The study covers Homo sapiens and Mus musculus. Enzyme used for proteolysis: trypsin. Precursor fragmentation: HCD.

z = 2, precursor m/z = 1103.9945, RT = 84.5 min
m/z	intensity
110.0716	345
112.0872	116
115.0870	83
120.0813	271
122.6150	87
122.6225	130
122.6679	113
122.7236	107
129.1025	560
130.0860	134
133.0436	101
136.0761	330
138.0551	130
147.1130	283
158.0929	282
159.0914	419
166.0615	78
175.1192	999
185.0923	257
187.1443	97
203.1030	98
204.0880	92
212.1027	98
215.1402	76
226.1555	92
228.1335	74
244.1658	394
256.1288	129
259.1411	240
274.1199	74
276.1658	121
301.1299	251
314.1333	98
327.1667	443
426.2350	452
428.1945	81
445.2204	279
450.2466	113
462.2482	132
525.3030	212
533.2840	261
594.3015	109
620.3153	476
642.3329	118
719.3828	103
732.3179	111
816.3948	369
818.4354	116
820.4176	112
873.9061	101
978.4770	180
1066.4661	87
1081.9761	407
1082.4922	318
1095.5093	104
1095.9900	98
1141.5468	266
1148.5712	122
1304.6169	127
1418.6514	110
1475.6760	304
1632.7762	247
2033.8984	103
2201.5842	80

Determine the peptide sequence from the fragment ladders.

Precursor: m/z 1103.9945; charge: 2+; neutral mass: 2205.974 Da.

y-ion ladder, read starting at the C-terminus, from H2O plus a proton (19.018):
y1 175.1192: +156.1014 = R
y2 276.1658: +101.0466 = T
y3 462.2482: +186.0824 = W
y4 533.2840: +71.0358 = A
y5 620.3153: +87.0313 = S
y6 719.3828: +99.0675 = V
y8 978.4770: +259.0942 = maybe C(+57.02) + V, or M + Q; order not shown
y9 1141.5468: +163.0698 = Y
y10 1304.6169: +163.0701 = Y
y11 1418.6514: +114.0345 = N
y12 1475.6760: +57.0246 = G
From the end of the y ladder to the whole peptide (MH+): 731.31 = an unresolved gap

b ladder (N-terminus first), start = proton (1.007):
b2 203.1030: +202.0957 = maybe A + M, or T + T; order not shown
b(n) 732.3179: +529.2149 = an unresolved gap

Putting the steps together: [gap 202.0957][gap 529.2149]GNYY[gap 259.0942]VSAWTR. This is not a full sequence.

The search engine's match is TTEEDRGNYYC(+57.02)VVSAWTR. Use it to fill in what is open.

202.0957 Da is TT, whose residues add up to 202.095.
529.2149 Da is EEDR, whose residues add up to 529.213.
259.0942 Da is C(+57.02)V, whose residues add up to 259.099.
The whole peptide comes to 2205.975 Da, against 2205.974 measured.

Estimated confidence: 0.99
What each peak is: 112.09 immonium R-NH3, 133.04 immonium C(cam), 136.08 immonium Y, 158.09 y1-NH3, 159.09 immonium W, 175.12 y1, 185.09 b2-H2O, 203.10 b2, 259.14 y2-NH3, 276.17 y2, 314.13 b3-H2O, 445.22 y3-NH3, 462.25 y3, 533.28 y4, 620.32 y5, 719.38 y6, 732.32 b6, 816.39 y13++, 873.91 y14++, 978.48 y8, 1141.55 y9, 1304.62 y10, 1418.65 y11, 1475.68 y12